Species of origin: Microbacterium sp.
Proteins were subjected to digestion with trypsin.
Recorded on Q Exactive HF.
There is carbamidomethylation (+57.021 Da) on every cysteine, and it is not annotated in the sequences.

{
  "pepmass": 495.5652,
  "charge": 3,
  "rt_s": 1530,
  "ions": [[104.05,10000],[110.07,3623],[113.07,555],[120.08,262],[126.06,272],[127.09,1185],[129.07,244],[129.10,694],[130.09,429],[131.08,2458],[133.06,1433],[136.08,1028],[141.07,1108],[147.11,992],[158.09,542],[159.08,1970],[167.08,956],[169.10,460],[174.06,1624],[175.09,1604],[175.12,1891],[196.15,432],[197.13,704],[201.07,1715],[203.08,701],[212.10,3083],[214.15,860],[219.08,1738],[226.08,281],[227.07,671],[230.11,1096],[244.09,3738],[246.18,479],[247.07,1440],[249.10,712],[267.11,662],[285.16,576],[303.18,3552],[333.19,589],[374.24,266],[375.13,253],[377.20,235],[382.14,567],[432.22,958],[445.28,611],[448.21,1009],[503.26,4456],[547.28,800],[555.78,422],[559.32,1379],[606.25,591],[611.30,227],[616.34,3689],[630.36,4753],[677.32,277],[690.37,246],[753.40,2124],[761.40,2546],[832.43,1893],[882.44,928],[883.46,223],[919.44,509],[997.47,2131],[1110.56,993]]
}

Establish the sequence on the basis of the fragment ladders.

The precursor is at m/z 495.5652, its charge is 3+, and its neutral mass is 1483.674 Da.

y series, read from the C-terminus, beginning at water plus a proton (19.018):
y1 175.12: +156.10 = R
y2 303.18: +128.06 = Q
y3 432.22: +129.04 = E
y4 503.26: +71.04 = A
y5 616.34: +113.08 = L/I
y6 753.40: +137.06 = H
y7 882.44: +129.04 = E
y8 997.47: +115.03 = D
y9 1110.56: +113.09 = L/I
Difference between MH+ and the last y ion: 374.12 = a gap, not read here

With a proton (1.007) as the starting point, the b ladder from the N-terminus reads:
b2 247.07: +246.06 = a mass that would fit D + M
b3 375.13: +128.06 = Q

Sequence with mass gaps: [246.06]QLDEHLAEQR. Read L as L or I.

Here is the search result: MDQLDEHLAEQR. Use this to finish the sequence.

MD accounts for the 246.06 gap (calc. 246.067).
Its calculated mass is 1483.673 Da, and the precursor gives 1483.674.

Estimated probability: 0.99
Explained peaks:
  175.12 y1
  303.18 y2
  432.22 y3
  503.26 y4
  616.34 y5
  753.40 y6
  377.20 y6(2+)
  882.44 y7
  997.47 y8
  1110.56 y9
  555.78 y9(2+)
  677.32 y11(2+)
  247.07 b2
  375.13 b3
  158.09 y1-NH3
  611.30 y10-NH3(2+)
  219.08 a2
  244.09 DQ internal
  249.10 EH-H2O internal
  267.11 EH internal
  382.14 DEH internal
  104.05 immonium M
  110.07 immonium H